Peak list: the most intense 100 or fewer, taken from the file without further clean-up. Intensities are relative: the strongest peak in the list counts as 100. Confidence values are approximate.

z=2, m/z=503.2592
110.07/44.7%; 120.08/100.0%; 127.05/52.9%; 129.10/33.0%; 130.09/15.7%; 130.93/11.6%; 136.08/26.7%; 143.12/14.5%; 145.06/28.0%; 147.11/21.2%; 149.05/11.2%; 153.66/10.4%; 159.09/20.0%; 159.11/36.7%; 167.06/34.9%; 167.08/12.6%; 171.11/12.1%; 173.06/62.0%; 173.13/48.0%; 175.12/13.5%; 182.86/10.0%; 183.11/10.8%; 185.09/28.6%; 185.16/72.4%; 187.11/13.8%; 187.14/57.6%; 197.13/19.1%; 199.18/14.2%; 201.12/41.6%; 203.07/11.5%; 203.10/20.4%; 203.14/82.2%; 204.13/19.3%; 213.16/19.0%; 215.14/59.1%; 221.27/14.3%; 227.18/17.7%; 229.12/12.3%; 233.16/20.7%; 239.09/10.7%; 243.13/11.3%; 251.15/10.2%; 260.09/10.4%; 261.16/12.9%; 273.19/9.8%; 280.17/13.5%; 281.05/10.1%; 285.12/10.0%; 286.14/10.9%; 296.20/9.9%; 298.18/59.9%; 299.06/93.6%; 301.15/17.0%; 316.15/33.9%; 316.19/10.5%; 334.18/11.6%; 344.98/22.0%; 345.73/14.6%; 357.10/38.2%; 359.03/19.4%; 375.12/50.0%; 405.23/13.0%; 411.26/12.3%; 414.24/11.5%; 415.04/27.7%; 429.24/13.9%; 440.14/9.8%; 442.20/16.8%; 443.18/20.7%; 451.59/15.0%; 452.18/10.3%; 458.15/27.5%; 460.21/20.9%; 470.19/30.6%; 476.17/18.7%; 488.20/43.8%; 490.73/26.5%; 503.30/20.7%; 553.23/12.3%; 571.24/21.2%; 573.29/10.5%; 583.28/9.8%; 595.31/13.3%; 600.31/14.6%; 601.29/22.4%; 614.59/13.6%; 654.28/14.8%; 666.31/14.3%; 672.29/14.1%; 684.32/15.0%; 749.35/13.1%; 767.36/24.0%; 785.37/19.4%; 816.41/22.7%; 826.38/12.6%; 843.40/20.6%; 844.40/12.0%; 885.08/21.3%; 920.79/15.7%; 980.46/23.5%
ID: GDSDILTTLA (0.99)
Theoretical neutral mass: 1004.5026 Da; Error: +1.2 ppm; Share of listed intensity explained: 19%; Bonds covered: 6 of 9; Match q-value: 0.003; Protein's organism: Saccharomyces cerevisiae; Measured neutral mass: 1004.504 Da; Residues whose order the peaks leave open: G1-D2, L9-A10
Assignments: y2 (203.14), y4 (405.23), b2 (173.06), b3 (260.09), b4 (375.12), b5 (488.20), b6 (601.29), b4-H2O (357.10), b5-H2O (470.19), b6-H2O (583.28), b7-H2O (684.32), b8-H2O (785.37), a2 (145.06), a6 (573.29)

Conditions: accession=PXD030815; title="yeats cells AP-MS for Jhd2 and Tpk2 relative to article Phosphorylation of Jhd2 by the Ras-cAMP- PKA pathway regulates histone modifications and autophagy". The analysed material came from Saccharomyces cerevisiae. Experimental condition: material: affinity-purified protein complexes from cell lysate; medium: YPD rich medium; time: grown to OD600 1.0; extract: anti-FLAG or IgG bead affinity purification, on-bead trypsin digest. The protease here was trypsin. MS/MS on Q Exactive HF, fragmentation by HCD.